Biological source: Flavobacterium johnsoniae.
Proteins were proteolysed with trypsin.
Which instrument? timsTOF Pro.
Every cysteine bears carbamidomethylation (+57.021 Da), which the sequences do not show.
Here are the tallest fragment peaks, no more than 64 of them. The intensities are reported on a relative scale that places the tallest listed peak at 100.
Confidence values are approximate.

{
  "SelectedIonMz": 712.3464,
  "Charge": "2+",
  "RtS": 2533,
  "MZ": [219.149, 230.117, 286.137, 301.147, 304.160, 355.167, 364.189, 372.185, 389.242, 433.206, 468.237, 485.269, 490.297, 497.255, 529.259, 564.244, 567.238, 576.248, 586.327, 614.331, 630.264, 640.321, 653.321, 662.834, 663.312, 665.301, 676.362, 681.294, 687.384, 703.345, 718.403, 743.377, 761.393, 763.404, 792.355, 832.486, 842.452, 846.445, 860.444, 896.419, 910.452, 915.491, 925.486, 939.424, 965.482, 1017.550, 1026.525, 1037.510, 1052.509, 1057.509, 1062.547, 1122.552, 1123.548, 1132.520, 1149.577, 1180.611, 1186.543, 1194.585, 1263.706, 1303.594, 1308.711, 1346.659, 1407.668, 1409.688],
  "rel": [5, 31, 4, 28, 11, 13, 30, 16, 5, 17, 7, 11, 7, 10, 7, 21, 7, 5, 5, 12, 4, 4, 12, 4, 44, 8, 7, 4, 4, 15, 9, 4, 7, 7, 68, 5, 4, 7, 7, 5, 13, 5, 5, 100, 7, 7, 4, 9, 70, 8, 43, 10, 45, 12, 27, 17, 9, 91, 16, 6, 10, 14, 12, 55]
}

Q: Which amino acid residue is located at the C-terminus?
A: R (arginine).

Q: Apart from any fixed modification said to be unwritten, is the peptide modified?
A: No, none.

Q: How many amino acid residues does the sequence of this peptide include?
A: 12 residues.

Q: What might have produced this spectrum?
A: TQAALFEVMEER
How sure: 99%
Next best: -

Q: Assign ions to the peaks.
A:
- b2, 230.117
- b3, 301.147
- y2, 304.160
- b4-NH3, 355.167
- b4, 372.185
- y3, 433.206
- b5-NH3, 468.237
- b5, 485.269
- y4, 564.244
- b6-H2O, 614.331
- y11-NH3++, 653.321
- y5, 663.312
- p-H2O++, 703.345
- b7-H2O, 743.377
- b7, 761.393
- y6, 792.355
- b8-H2O, 842.452
- b8, 860.444
- y7, 939.424
- y8, 1052.509
- y9, 1123.548
- y10, 1194.585

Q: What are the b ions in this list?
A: b2, b3, b4, b5, b7 and b8.